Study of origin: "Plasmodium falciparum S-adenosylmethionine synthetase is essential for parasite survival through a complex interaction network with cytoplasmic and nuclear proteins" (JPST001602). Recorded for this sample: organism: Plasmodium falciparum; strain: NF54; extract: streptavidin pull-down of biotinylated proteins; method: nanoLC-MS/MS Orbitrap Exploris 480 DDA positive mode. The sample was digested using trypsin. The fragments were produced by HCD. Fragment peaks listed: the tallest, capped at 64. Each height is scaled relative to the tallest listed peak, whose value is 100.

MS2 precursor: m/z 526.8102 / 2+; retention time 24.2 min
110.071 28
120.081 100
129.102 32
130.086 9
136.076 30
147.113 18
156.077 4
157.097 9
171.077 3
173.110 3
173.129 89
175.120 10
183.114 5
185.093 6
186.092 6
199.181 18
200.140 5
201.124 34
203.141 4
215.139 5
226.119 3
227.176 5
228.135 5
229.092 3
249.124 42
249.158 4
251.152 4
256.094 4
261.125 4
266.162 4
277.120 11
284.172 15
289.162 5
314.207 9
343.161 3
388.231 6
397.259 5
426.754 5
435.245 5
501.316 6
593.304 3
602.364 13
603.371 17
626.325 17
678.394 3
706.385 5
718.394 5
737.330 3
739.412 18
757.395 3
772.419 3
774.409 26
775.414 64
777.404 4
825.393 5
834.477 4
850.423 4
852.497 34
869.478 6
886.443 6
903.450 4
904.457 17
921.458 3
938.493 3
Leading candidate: SILINDLHK
Confidence in the match: 99%
Elemental formula: C47H81N13O14
Calculated mass: 1051.6026 Da
Backbone bonds with an ion: 6 of 8
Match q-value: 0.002
Annotated peaks:
110.071 28 imm H
120.081 100 unknown
129.102 32 y1-18
130.086 9 y1-17
136.076 30 unknown
147.113 18 y1
156.077 4 unknown
157.097 9 unknown
171.077 3 unknown
173.110 3 unknown
173.129 89 a2
175.120 10 unknown
183.114 5 b2-18
185.093 6 unknown
186.092 6 unknown
199.181 18 unknown
200.140 5 unknown
201.124 34 b2
203.141 4 unknown
215.139 5 unknown
226.119 3 unknown
227.176 5 unknown
228.135 5 unknown
229.092 3 unknown
249.124 42 unknown
249.158 4 unknown
251.152 4 unknown
256.094 4 unknown
261.125 4 unknown
266.162 4 y2-18
277.120 11 unknown
284.172 15 y2
289.162 5 unknown
314.207 9 b3
343.161 3 internal IND
388.231 6 unknown
397.259 5 y3
426.754 5 y7(2+)
435.245 5 unknown
501.316 6 unknown
593.304 3 unknown
602.364 13 unknown
603.371 17 unknown
626.325 17 y5
678.394 3 unknown
706.385 5 unknown
718.394 5 unknown
737.330 3 unknown
739.412 18 y6
757.395 3 unknown
772.419 3 unknown
774.409 26 unknown
775.414 64 unknown
777.404 4 unknown
825.393 5 unknown
834.477 4 y7-18
850.423 4 unknown
852.497 34 y7
869.478 6 unknown
886.443 6 unknown
903.450 4 unknown
904.457 17 unknown
921.458 3 unknown
938.493 3 unknown